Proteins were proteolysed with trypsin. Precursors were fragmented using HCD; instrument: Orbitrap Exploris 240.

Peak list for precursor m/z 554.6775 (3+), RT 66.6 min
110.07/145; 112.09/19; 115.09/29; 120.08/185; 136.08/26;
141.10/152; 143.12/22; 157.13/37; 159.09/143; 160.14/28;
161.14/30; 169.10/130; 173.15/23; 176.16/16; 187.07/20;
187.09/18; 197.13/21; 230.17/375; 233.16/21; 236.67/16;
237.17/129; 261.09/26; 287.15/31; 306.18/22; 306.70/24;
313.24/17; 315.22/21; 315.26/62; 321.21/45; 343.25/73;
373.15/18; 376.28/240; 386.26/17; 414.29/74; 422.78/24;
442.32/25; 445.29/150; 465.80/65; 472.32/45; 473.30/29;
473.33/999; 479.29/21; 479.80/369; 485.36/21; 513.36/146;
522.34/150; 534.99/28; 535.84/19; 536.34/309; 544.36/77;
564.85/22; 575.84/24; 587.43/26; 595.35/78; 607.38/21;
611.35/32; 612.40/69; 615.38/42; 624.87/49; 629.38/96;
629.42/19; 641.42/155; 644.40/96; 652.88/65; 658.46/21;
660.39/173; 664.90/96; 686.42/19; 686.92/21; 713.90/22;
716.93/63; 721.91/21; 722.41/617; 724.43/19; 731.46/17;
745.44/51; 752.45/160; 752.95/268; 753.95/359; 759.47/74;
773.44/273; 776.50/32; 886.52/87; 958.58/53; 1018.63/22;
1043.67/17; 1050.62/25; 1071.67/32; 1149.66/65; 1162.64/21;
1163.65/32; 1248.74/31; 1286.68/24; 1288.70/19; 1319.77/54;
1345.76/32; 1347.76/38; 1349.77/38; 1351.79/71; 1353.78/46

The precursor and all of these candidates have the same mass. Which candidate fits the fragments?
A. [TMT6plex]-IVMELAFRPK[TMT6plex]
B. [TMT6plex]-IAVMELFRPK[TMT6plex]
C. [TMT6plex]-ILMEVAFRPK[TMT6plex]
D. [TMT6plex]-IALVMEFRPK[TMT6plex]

Answer: B
Matched b and y ions: 12 for A, 20 for B, 11 for C and 14 for D.

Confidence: secure, 99%
Fragment annotation:
- Imm-R-NH3, 112.09
- Imm-F, 120.08
- cleaved tag, 230.17
- y2++, 237.17
- y3-NH3++, 306.70
- y3++, 315.22
- a1, 315.26
- b1, 343.25
- y1, 376.28
- b2, 414.29
- y5++, 445.29
- y2, 473.33
- a3, 485.36
- b3, 513.36
- b8++, 595.35
- y3-NH3, 612.40
- y8++, 624.87
- y3, 629.42
- b4, 644.40
- y9++, 660.39
- a5, 745.44
- y4-NH3, 759.47
- b5, 773.44
- y4, 776.50
- b6, 886.52
- y6, 1018.63
- y7, 1149.66
- y8, 1248.74
- y9, 1319.77